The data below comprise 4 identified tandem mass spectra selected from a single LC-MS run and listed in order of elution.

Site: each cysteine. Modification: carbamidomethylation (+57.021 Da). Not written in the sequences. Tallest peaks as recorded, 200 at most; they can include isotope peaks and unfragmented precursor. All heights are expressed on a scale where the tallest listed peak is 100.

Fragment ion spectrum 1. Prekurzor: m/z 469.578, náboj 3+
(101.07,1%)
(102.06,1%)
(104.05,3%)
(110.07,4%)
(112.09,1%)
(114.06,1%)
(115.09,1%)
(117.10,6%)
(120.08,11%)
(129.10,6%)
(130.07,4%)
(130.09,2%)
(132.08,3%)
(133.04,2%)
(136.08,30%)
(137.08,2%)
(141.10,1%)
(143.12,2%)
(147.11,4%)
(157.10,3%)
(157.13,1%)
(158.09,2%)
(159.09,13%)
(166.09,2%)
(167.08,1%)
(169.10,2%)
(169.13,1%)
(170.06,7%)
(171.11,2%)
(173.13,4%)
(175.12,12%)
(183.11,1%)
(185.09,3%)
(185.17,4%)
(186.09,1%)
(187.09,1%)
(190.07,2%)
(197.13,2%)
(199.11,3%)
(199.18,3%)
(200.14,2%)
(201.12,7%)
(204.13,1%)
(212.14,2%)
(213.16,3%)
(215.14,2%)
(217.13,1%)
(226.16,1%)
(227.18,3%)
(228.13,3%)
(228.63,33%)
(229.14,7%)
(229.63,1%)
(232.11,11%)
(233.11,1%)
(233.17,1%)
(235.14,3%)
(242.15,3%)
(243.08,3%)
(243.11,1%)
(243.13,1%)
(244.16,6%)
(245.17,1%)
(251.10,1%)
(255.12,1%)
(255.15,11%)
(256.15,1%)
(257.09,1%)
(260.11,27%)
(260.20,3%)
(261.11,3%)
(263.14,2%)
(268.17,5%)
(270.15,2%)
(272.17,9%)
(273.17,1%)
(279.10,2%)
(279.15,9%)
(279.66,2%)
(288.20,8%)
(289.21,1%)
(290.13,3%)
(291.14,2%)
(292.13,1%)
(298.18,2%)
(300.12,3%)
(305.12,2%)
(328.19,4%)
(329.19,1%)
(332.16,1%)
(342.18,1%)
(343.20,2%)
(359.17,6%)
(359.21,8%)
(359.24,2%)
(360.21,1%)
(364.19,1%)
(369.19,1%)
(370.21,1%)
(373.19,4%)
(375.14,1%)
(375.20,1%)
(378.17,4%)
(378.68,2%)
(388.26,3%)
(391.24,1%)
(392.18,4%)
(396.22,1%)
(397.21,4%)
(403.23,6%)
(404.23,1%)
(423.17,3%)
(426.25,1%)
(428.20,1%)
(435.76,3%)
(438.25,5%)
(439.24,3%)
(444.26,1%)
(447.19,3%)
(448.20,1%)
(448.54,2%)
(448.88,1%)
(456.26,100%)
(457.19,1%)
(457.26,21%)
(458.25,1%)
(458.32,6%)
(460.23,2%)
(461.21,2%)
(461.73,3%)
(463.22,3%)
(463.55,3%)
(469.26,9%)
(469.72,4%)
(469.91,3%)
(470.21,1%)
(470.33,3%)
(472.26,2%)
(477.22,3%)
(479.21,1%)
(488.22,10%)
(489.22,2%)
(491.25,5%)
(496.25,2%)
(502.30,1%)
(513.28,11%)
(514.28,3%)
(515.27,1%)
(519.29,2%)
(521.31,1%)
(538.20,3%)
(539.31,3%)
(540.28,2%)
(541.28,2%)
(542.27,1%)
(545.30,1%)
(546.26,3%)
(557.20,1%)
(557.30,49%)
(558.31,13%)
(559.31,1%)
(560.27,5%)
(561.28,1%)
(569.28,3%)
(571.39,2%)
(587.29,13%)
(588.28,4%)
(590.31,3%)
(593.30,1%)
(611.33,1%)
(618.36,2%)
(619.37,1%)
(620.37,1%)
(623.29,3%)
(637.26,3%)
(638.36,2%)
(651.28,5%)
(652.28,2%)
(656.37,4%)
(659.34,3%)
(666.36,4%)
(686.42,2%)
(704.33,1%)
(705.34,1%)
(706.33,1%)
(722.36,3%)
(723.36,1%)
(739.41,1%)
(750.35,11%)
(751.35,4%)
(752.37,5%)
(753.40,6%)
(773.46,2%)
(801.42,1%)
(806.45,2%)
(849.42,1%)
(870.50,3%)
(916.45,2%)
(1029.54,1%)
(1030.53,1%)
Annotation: 175.12: y1 +R | 272.17: y2 +P | 456.26: y4 +PS | 228.63: y4 2+ | 557.30: y5 +T | 279.15: y5 2+ | 656.37: y6 +V | 260.11: b2 +VC | 472.26: b4 +VL | 587.29: b5 +D | 750.35: b6 +Y | 849.42: b7 +V | 158.09: y1-NH3 | 255.15: y2-NH3 | 342.18: y3-NH3 | 438.25: y4-H2O | 540.28: y5-NH3 | 270.15: y5-H2O 2+ | 638.36: y6-H2O | 801.42: y7-H2O | 916.45: y8-H2O | 1029.54: y9-H2O | 569.28: b5-H2O | 232.11: a2 | 444.26: a4 | 722.36: a6 | 157.10: int(PS-CO) | 167.08: int(PS-H2O) | 171.11: int(TP-CO) | 173.13: int(VT-CO) | 183.11: int(VT-H2O) | 185.09: int(PS) | 185.17: int(VL-CO) | 199.11: int(TP) | 201.12: int(VT) | 213.16: int(VL) | 235.14: int(YV-CO) | 251.10: int(DY-CO) | 263.14: int(YV) | 279.10: int(DY) | 298.18: int(VTP) | 328.19: int(VLD) | 364.19: int(YVT) | 373.19: int(CVL) | 378.17: int(DYV) | 392.18: int(LDY) | 479.21: int(DYVT) | 488.22: int(CVLD) | 491.25: int(VLDY) | 112.09: immonium R-NH3 | 133.04: immonium C(cam) | 136.08: immonium Y | 137.08: immonium Y iso1 | 229.14: y4 2+ iso1 | 233.11: a2 iso1 | 256.15: y2-NH3 iso1 | 261.11: b2 iso1 | 273.17: y2 iso1 | 279.66: y5 2+ iso1 | 329.19: int(VLD) iso1 | 457.26: y4 iso1 | 489.22: int(CVLD) iso1 | 541.28: y5-NH3 iso1 | 558.31: y5 iso1 | 559.31: y5 iso2 | 588.28: b5 iso1 | 723.36: a6 iso1 | 751.35: b6 iso1 | 1030.53: y9-H2O iso1
Candidates, best first:
1. VCVLDYVTPSPR picked at isotope +1 [confident, 99%]
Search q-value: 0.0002
Organism: Psylliodes chrysocephalus
Neutral mass: 1405.712 Da (M+1 peak)

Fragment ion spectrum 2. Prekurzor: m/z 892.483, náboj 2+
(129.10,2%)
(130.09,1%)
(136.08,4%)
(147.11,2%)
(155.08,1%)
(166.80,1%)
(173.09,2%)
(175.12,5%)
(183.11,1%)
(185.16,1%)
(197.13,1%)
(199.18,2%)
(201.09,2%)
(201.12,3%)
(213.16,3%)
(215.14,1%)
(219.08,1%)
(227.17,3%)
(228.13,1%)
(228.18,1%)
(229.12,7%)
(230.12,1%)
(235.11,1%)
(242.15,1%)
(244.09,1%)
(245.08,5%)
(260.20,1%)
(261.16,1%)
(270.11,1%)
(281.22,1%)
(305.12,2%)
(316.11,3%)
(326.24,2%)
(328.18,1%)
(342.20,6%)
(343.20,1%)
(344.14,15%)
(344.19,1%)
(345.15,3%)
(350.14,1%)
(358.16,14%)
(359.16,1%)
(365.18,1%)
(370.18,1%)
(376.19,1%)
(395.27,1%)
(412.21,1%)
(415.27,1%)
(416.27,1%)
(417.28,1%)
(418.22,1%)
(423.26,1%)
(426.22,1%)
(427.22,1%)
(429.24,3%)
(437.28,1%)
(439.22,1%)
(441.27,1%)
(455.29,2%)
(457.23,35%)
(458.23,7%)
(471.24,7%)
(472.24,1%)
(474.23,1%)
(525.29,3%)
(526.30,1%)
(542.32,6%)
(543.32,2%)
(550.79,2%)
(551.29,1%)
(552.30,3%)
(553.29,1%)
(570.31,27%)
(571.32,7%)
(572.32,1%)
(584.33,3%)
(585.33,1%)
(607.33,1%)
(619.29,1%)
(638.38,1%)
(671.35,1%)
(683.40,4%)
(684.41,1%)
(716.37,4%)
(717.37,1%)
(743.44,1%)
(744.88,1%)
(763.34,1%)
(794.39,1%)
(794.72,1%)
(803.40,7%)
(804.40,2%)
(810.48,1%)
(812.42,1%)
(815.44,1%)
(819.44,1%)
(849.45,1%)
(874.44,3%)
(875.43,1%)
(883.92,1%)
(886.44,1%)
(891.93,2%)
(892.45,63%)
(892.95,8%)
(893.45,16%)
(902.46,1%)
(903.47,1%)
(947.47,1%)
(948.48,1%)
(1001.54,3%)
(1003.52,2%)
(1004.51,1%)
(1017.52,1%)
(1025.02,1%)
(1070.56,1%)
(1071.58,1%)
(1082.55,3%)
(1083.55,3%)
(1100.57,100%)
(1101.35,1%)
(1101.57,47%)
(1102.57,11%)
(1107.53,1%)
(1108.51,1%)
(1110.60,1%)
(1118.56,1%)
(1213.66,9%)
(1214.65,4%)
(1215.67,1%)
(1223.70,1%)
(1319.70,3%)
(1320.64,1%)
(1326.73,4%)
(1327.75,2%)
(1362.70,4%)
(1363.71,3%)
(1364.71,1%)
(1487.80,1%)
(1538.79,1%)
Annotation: 175.12: y1 +R | 376.19: y3 +SN | 716.37: y7 | 803.40: y8 +S | 902.46: y9 +V | 1003.52: y10 +T | 1100.57: y11 +P | 550.79: y11 2+ | 1213.66: y12 +I | 607.33: y12 2+ | 1326.73: y13 +L | 229.12: b2 +ID | 358.16: b3 +E | 457.23: b4 +V | 570.31: b5 +L | 683.40: b6 +I | 1082.55: y11-H2O | 439.22: b4-H2O | 552.30: b5-H2O | 201.12: a2 | 429.24: a4 | 542.32: a5 | 185.16: int(VL-CO) | 199.18: int(LI-CO) | 213.16: int(VL) | 227.17: int(LI) | 245.08: int(DE) | 326.24: int(VLI) | 342.20: int(EVL) | 344.14: int(DEV) | 228.18: int(LI) iso1 | 343.20: int(EVL) iso1 | 345.15: int(DEV) iso1 | 359.16: b3 iso1 | 458.23: b4 iso1 | 543.32: a5 iso1 | 551.29: y11 2+ iso1 | 571.32: b5 iso1 | 572.32: b5 iso2 | 684.41: b6 iso1 | 717.37: y7 iso1 | 804.40: y8 iso1 | 903.47: y9 iso1 | 1083.55: y11-H2O iso1 | 1101.57: y11 iso1 | 1102.57: y11 iso2
Candidates, best first:
1. IDEVLIPTVSPSGVSNR picked at isotope +1 [confident, 99%]
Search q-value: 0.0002
Organism: Psylliodes chrysocephalus
Neutral mass: 1782.951 Da (M+1 peak)

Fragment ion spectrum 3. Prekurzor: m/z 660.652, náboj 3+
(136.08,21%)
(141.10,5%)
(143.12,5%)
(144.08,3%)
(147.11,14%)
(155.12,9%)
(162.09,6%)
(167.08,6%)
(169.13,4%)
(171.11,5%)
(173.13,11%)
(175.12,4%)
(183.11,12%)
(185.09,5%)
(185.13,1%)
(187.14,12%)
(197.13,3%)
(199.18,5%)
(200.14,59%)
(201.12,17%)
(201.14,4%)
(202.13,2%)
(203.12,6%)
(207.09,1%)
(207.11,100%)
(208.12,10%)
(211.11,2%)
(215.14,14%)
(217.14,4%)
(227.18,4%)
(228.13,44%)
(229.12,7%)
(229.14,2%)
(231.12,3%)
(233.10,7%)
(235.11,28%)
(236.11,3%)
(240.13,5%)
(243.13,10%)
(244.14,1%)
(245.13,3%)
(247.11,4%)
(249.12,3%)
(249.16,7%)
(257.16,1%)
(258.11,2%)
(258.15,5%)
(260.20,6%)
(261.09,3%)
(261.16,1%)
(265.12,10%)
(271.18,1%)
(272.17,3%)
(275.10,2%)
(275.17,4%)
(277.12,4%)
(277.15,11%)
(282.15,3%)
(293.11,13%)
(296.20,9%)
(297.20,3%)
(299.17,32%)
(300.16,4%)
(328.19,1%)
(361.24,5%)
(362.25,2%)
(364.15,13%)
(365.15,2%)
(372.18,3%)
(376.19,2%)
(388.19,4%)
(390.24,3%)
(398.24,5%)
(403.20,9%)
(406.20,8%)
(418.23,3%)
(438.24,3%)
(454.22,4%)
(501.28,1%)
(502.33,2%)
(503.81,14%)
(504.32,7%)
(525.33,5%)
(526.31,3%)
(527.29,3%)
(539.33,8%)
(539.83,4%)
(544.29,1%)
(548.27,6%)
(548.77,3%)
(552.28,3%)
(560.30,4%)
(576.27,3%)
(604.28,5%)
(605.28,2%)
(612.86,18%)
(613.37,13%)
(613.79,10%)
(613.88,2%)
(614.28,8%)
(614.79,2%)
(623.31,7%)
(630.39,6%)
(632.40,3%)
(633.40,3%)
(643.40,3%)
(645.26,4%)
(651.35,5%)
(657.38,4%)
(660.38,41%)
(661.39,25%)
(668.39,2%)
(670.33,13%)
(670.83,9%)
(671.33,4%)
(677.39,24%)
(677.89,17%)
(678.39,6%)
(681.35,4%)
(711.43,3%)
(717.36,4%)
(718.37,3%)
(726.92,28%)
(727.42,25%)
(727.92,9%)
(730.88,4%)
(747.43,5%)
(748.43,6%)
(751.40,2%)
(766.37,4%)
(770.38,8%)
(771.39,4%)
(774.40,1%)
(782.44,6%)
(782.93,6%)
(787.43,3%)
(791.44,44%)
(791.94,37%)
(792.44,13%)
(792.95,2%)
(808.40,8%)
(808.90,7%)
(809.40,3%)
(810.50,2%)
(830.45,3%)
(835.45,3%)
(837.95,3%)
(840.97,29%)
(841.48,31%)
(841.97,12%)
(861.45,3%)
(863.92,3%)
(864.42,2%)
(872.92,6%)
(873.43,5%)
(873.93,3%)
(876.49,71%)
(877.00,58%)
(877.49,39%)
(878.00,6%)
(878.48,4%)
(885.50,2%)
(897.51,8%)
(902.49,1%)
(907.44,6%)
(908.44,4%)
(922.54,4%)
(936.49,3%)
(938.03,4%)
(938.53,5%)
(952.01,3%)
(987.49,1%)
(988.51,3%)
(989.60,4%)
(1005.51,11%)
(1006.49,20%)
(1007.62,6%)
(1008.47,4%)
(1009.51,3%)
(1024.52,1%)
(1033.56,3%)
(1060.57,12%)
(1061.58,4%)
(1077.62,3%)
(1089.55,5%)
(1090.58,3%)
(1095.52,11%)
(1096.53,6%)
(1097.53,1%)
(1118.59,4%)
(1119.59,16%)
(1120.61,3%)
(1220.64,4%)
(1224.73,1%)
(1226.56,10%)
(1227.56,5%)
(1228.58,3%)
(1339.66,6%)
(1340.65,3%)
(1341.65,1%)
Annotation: 147.11: y1 +K | 275.17: y2 +Q | 438.24: y3 +Y | 552.28: y4 +N | 623.31: y5 +A | 770.38: y6 +F | 907.44: y7 +H | 454.22: y7 2+ | 1008.47: y8 +T | 1095.52: y9 +S | 548.27: y9 2+ | 1226.56: y10 +M | 613.79: y10 2+ | 1339.66: y11 +L | 670.33: y11 2+ | 808.40: y13 2+ +YL | 872.92: y14 2+ +E | 235.11: b2 +SF | 364.15: b3 +E | 257.16: y2-H2O | 258.15: y2-NH3 | 211.11: y3-NH3 2+ | 863.92: y14-H2O 2+ | 207.11: a2 | 388.19: int(EYL-H2O) | 390.24: int(YLL) | 406.20: int(EYL) | 136.08: immonium Y | 208.12: a2 iso1 | 236.11: b2 iso1 | 365.15: b3 iso1 | 548.77: y9 2+ iso1 | 670.83: y11 2+ iso1 | 671.33: y11 2+ iso2 | 771.39: y6 iso1 | 808.90: y13 2+ iso1 | 809.40: y13 2+ iso2 | 864.42: y14-H2O 2+ iso1 | 873.43: y14 2+ iso1 | 873.93: y14 2+ iso2 | 908.44: y7 iso1 | 1096.53: y9 iso1 | 1097.53: y9 iso2 | 1227.56: y10 iso1 | 1340.65: y11 iso1 | 1341.65: y11 iso2
Candidates, best first:
1. SFEYLLMSTHFANYQK picked at isotope +1 [confident, 99%]
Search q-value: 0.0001
Organism: Psylliodes chrysocephalus
Neutral mass: 1978.934 Da (M+1 peak)

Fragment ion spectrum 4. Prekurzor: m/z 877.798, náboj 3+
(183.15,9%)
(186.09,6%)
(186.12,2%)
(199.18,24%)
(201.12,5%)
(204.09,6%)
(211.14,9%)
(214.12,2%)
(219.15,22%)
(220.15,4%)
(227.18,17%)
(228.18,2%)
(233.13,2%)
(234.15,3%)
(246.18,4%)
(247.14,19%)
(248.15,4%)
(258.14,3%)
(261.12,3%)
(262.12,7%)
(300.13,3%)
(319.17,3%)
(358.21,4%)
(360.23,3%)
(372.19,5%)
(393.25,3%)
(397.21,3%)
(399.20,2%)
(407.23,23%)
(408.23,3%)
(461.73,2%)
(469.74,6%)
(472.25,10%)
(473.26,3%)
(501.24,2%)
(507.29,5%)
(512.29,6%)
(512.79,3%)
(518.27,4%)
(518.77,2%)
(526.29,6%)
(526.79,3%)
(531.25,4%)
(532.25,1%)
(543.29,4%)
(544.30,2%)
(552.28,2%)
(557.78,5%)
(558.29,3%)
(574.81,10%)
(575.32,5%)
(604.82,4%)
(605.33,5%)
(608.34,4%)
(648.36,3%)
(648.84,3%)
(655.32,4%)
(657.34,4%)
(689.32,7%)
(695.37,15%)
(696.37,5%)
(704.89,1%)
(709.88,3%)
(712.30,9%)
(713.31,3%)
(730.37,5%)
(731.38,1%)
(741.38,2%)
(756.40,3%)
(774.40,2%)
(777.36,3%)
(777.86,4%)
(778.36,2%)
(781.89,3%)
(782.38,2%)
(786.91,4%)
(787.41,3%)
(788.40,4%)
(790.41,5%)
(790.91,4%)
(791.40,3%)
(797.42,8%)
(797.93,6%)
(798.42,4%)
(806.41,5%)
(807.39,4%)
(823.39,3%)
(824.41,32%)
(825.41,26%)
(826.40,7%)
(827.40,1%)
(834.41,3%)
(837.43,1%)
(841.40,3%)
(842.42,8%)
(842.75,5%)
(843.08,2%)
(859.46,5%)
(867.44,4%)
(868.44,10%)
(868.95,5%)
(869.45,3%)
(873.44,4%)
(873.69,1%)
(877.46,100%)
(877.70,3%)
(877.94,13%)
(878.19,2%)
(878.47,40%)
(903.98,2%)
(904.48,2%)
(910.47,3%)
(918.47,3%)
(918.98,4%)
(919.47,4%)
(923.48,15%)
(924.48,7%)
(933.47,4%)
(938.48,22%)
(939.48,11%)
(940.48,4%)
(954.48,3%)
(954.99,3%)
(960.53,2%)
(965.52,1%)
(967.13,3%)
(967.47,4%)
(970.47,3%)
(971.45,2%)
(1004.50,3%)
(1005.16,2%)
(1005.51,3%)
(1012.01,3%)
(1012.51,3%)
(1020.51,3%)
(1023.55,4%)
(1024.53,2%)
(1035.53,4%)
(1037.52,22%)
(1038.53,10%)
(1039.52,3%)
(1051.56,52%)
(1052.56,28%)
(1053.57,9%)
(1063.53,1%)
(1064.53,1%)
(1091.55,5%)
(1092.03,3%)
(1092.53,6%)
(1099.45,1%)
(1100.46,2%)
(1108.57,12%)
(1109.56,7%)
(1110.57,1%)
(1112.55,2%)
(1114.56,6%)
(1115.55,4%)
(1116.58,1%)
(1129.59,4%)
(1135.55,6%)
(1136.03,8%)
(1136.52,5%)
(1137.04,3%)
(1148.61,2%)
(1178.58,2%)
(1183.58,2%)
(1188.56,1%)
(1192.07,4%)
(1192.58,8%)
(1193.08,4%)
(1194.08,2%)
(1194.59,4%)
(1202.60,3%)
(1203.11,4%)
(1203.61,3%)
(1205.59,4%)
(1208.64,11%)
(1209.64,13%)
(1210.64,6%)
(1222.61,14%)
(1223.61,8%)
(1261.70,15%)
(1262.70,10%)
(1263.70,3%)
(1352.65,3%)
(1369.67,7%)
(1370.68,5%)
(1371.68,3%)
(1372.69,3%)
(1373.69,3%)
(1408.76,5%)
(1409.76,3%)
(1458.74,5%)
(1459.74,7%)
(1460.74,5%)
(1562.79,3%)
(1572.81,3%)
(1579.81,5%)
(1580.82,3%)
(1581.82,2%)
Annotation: 246.18: y2 +VK | 393.25: y3 +F | 507.29: y4 +N | 608.34: y5 +T | 695.37: y6 +S | 824.41: y7 +E | 923.48: y8 +V | 1037.52: y9 +N | 1108.57: y10 +A | 1222.61: y11 +N | 1369.67: y12 +F | 1579.81: y14 +PL | 790.41: y14 2+ | 1202.60: y21 2+ | 227.18: b2 +II | 730.37: b6 | 867.44: b7 +H | 938.48: b8 +A | 469.74: b8 2+ | 1051.56: b9 +L | 526.29: b9 2+ | 1148.61: b10 +P | 574.81: b10 2+ | 1261.70: b11 +L | 1408.76: b12 +F | 704.89: b12 2+ | 797.42: b14 2+ +NA | 903.98: b16 2+ +NV | 1012.01: b18 2+ +ES | 806.41: y7-H2O | 807.39: y7-NH3 | 1020.51: y9-NH3 | 1091.55: y10-NH3 | 1205.59: y11-NH3 | 1352.65: y12-NH3 | 1562.79: y14-NH3 | 781.89: y14-NH3 2+ | 199.18: a2 | 877.46: precursor 3+ | 183.15: int(LP-CO) | 186.09: int(NA) | 186.12: int(NV-CO) | 211.14: int(LP) | 214.12: int(NV) | 219.15: int(FV-CO) | 247.14: int(FV) | 262.12: int(FN) | 300.13: int(NAN) | 358.21: int(PLF) | 399.20: int(NANV) | 472.25: int(PLFN) | 543.29: int(PLFNA) | 657.34: int(PLFNAN) | 220.15: int(FV-CO) iso1 | 228.18: b2 iso1 | 248.15: int(FV) iso1 | 473.26: int(PLFN) iso1 | 526.79: b9 2+ iso1 | 544.30: int(PLFNA) iso1 | 575.32: b10 2+ iso1 | 696.37: y6 iso1 | 731.38: b6 iso1 | 790.91: y14 2+ iso1 | 868.44: b7 iso1 | 869.45: b7 iso2 | 904.48: b16 2+ iso1 | 924.48: y8 iso1 | 939.48: b8 iso1 | 940.48: b8 iso2 | 1012.51: b18 2+ iso1 | 1038.53: y9 iso1 | 1052.56: b9 iso1 | 1053.57: b9 iso2 | 1109.56: y10 iso1 | 1110.57: y10 iso2 | 1203.11: y21 2+ iso1 | 1203.61: y21 2+ iso2 | 1223.61: y11 iso1 | 1262.70: b11 iso1 | 1263.70: b11 iso2 | 1370.68: y12 iso1 | 1371.68: y12 iso2 | 1372.69: y12 iso3 | 1409.76: b12 iso1 | 1580.82: y14 iso1 | 1581.82: y14 iso2
Candidates, best first:
1. IILCTEHALPLFNANVESTNFVK picked at isotope +1 [confident, 99%]
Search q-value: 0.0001
Organism: Psylliodes chrysocephalus
Neutral mass: 2630.372 Da (M+1 peak)

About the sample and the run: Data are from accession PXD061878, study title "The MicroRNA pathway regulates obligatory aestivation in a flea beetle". Origin (species): Psylliodes chrysocephalus. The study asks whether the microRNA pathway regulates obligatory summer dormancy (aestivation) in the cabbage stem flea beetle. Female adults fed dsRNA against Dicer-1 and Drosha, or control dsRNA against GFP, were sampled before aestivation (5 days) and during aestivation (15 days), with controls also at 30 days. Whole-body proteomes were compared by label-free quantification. Recorded for this sample: material: whole body, adult females (pool of 4). The peptides result from digestion with trypsin. Fragment spectra were generated by HCD and measured on Q Exactive.